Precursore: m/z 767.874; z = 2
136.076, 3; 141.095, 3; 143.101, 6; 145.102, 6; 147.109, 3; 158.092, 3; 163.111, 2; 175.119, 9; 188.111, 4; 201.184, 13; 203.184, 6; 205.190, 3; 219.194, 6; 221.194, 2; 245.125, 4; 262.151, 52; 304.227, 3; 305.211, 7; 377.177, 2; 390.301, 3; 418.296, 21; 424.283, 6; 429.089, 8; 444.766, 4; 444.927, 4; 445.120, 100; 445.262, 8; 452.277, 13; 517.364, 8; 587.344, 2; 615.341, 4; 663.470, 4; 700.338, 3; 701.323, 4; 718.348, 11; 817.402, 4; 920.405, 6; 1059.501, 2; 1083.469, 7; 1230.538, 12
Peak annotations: y1+ (175.12), y2+ (262.15), y3+ (377.18), y6+ (718.35), y8+ (920.41), y9+ (1083.47), b1+ (452.28), b2+ (615.34), b4+ (817.40), b6+ (1059.50), y1-NH3+ (158.09), y2-NH3+ (245.13), y6-H2O+ (700.34), y6-NH3+ (701.32), a1+ (424.28), a2+ (587.34), Imm-Y (136.08), cleaved tag (305.21)
Best candidate: [iTRAQ8plex]-FYSDQNVDSR [firm]
Calculated monoisotopic mass: 1533.7366 Da
Order taken from the database: S3-D4, Q5-N6

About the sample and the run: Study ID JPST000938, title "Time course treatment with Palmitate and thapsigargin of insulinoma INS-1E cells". The sample is from Rattus rattus. Recorded for this sample: material: INS-1E insulinoma cells; strain: INS-1E. The digest was prepared with trypsin. How were the spectra acquired? On LTQ Orbitrap Velos, using HCD.